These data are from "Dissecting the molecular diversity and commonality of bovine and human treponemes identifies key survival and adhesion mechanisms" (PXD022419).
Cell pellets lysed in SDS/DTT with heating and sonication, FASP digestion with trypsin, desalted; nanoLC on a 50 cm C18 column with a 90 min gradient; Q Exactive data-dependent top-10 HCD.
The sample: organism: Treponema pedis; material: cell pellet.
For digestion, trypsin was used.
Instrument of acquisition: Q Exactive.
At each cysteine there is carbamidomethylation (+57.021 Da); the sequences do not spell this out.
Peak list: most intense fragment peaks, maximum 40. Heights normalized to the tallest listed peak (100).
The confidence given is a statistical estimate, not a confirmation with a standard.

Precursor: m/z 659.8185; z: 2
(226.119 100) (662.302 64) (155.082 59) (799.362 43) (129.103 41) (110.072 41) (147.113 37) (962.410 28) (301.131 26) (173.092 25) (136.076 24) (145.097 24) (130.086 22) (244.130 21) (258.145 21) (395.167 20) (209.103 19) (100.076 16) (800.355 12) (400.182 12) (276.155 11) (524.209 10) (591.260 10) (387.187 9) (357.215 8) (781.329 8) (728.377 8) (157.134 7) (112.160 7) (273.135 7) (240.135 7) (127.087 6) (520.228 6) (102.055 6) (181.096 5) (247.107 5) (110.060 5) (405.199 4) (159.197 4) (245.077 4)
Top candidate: ATALYHAADEEK [firm]
PTMs: none
Calculated monoisotopic mass: 1317.6201 Da
Share of listed intensity explained: 88%
Backbone bonds with an ion: 10 of 11
From protein: Neutrophil-activating protein A (TPE_0924, S5ZTE7)
Residues: 106-117
Measured neutral mass: 1317.622 Da
Order not fixed by the main ion series: A1-T2
Peak assignments: 226.119 is b3-H2O, 662.302 is y6, 155.082 is b2-H2O, 799.362 is y7, 129.103 is y1-H2O, 110.072 is H immonium, 147.113 is y1, 962.410 is y8, 301.131 is int. YH, 173.092 is b2, 136.076 is Y immonium, 145.097 is a2, 130.086 is y1-NH3, 244.130 is b3, 258.145 is y2-H2O, 395.167 is int. HAAD, 209.103 is int. HA, 400.182 is y7(2+), 276.155 is y2, 591.260 is y5, 387.187 is y3-H2O, 357.215 is b4, 728.377 is b7, 273.135 is int. YH-CO, 520.228 is y4, 102.055 is E immonium, 405.199 is y3, 245.077 is int. DE